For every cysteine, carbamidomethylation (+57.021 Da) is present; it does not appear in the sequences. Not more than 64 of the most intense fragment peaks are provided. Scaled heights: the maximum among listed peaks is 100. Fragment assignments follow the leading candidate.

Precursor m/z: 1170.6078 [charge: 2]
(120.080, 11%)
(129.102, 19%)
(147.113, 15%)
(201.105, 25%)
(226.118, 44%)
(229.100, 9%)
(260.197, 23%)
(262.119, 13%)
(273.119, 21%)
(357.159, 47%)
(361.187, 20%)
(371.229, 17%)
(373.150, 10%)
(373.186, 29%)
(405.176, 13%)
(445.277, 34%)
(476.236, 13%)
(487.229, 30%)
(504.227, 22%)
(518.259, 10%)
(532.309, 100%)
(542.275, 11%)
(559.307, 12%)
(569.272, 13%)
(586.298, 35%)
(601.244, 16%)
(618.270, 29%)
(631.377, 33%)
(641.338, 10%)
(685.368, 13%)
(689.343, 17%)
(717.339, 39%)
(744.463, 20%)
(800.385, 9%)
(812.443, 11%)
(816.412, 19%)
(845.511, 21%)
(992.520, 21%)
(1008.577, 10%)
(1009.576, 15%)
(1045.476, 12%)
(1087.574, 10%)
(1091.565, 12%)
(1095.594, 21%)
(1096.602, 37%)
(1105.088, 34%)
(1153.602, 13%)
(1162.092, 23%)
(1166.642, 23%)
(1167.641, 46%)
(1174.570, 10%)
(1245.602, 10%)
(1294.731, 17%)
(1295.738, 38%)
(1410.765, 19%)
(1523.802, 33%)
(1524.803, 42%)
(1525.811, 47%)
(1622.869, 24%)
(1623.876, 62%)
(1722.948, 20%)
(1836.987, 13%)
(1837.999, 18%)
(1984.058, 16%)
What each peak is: y1 = 147.113, y2 = 260.197, y4 = 445.277, y5 = 532.309, y6 = 631.377, y7 = 744.463, y8 = 845.511, y9 = 1008.577, y11 = 1166.642, y12 = 1294.731, y14 = 1523.802, y15 = 1622.869, b2 = 229.100, b3 = 357.159, b4 = 504.227, b5 = 618.270, b6 = 717.339, b7 = 816.412, b9 = 1045.476, y1-H2O = 129.102, y3-NH3 = 371.229, b5-NH3 = 601.244, a2 = 201.105, a4 = 476.236, a6 = 689.343, internal PQ = 226.118, internal FN = 262.119, internal SGQ = 273.119, internal FNV = 361.187, internal PQF = 373.186, internal PQFN = 487.229, internal PQFNV = 586.298, internal PQFNVV = 685.368, immonium F = 120.080, y9 isotope = 1009.576, y11 isotope = 1167.641, y12 isotope = 1295.738, y14 isotope = 1524.803, y14 2nd isotope = 1525.811, y15 isotope = 1623.876
Proposed peptides:
* MPQFNVVNDKASYTLVSGQLK isolated at M+1 (strong)
Mods: none
Molecular formula: C104H167N27O32S
Calculated monoisotopic mass: 2338.1991 Da
Intensity explained: 75%
Bonds covered: 16 of 20
Order not shown by the fragments: M1-P2, N8-D9, A11-S12, G18-Q19

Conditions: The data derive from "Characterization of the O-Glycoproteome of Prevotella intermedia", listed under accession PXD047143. The sample was taken from Prevotella intermedia ATCC 25611 = DSM 20706. Sample conditions: strain: ATCC 25611. Peptides were generated by digestion with trypsin. The experiment used Orbitrap Fusion Lumos as its mass spectrometer.